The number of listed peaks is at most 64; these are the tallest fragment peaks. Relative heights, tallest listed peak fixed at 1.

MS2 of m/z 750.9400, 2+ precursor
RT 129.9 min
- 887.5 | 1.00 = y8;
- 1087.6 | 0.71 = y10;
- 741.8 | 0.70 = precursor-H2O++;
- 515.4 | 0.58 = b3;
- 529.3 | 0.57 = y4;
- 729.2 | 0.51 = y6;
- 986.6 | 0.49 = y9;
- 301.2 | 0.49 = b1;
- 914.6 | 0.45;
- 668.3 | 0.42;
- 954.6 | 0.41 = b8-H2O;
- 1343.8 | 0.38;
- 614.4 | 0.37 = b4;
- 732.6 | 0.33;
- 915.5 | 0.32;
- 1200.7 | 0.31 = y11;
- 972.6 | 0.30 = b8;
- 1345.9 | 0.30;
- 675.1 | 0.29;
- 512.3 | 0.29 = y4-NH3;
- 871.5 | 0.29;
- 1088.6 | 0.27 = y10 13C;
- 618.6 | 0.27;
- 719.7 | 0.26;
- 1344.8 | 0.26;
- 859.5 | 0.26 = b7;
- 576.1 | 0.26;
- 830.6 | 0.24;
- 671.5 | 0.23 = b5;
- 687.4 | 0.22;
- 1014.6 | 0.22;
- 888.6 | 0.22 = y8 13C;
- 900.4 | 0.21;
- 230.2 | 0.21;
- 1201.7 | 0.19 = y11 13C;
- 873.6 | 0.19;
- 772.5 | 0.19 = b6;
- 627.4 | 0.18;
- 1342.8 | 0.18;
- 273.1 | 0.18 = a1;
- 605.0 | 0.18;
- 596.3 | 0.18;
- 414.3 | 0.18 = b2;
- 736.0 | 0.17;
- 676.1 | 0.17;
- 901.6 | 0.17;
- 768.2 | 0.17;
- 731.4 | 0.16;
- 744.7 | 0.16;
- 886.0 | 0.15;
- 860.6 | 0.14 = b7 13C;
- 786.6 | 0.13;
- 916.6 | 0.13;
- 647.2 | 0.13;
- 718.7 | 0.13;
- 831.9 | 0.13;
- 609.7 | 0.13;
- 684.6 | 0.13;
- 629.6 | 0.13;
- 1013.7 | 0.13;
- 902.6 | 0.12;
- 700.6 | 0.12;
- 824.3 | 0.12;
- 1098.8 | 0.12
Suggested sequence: [+229.1629]-ALTVGTSIPAWR
Estimated confidence: near certain
Elemental formula: C66[13C]4H114N17[15N]O18 | Precursor error: -0.6 ppm | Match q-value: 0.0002 | Protein: Protein FAM171A2 (FAM171A2, A8MVW0) | Measured neutral mass: 1499.865 Da

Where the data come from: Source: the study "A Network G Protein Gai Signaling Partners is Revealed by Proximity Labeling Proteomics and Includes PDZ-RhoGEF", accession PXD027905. Species of origin: Homo sapiens. The proteins had been digested by trypsin. Which instrument and fragmentation? Orbitrap Fusion and CID. MS2 resolution: low (0.5 m/z tolerance).